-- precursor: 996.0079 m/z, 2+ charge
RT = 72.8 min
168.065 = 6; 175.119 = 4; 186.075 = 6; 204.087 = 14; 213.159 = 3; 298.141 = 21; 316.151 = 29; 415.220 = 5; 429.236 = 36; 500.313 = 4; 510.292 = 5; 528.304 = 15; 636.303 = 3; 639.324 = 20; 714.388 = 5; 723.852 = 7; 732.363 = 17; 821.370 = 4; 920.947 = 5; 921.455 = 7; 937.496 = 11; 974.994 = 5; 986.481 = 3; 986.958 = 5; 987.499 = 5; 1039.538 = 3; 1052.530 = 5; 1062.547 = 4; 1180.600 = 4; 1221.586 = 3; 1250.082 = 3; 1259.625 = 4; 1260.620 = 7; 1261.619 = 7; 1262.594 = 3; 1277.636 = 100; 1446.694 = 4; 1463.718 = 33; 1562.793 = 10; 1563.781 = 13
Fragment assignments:
175.119	y1
937.496	y8
1052.530	y9
1277.636	y11
639.324	y11(2+)
1463.718	y12
732.363	y12(2+)
1562.793	y13
316.151	b3
429.236	b4
528.304	b5
714.388	b6
1259.625	y11-H2O
1260.620	y11-NH3
1446.694	y12-NH3
723.852	y12-NH3(2+)
298.141	b3-H2O
510.292	b5-H2O
500.313	a5
987.499	parent-NH3(2+)
213.159	int(VI)
1261.619	y11-NH3 isotope
1563.781	y13 isotope
Candidates:
1. DTVIVWPQDNGLNHVQR, 99%
Formula: C87H135N27O27 | Monoisotopic mass: 1990.0021 Da | Protein: Diamine oxidase [copper-containing] (Aoc1, Q8JZQ5) | Organism: Mus musculus | Measured neutral mass: 1990.001 Da | Order not fixed by the main ion series: D1-V3, P7-Q8, N10-Q16

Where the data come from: Taxon: Mus musculus. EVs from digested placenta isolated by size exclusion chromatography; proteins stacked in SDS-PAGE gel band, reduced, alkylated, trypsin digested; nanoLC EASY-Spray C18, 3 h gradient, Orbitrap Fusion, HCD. Experimental condition: material: placental extracellular vesicles; time: embryonic day 10.5; extract: size exclusion chromatography EVs, gel band. The peptides result from digestion with trypsin. Mass spectrometer used: Orbitrap Fusion.